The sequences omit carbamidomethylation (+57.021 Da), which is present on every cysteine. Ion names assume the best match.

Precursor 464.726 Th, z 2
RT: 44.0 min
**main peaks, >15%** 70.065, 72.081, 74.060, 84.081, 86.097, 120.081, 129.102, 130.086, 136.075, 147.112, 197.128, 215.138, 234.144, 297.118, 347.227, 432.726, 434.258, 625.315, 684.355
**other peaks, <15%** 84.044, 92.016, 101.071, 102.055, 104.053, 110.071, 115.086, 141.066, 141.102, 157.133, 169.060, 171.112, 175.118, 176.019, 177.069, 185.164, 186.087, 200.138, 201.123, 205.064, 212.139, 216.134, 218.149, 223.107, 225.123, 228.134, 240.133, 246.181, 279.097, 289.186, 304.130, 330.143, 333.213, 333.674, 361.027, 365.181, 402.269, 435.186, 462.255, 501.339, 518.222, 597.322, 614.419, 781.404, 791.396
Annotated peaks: 147.11: y1 | 234.14: y2 | 347.23: y3 | 462.26: y4 | 625.32: y5 | 781.40: y7 | 205.06: b2 | 304.13: b3 | 129.10: y1-H2O | 130.09: y1-NH3 | 216.13: y2-H2O | 141.07: b2-CH4SO | 240.13: b3-CH4SO | 518.22: b5-CH4SO | 177.07: a2 | 432.73: p-CH4SO(2+) | 201.12: internal-IS | 279.10: internal-YD | 435.19: internal-GVYD | 72.08: imm. V | 84.08: imm. K-NH3 | 86.10: imm. L/I | 104.05: imm. M | 136.08: imm. Y
First choice: M(+15.99)GVYDISK, high, 99%
PTMs: oxidation on M1
Molecular formula: C40H65N9O14S
Monoisotopic mass: 927.4372 Da
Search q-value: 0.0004
Neutral mass: 927.437 Da

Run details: The proteins underwent trypsin digestion. Note that the data were acquired on Q Exactive with HCD fragmentation.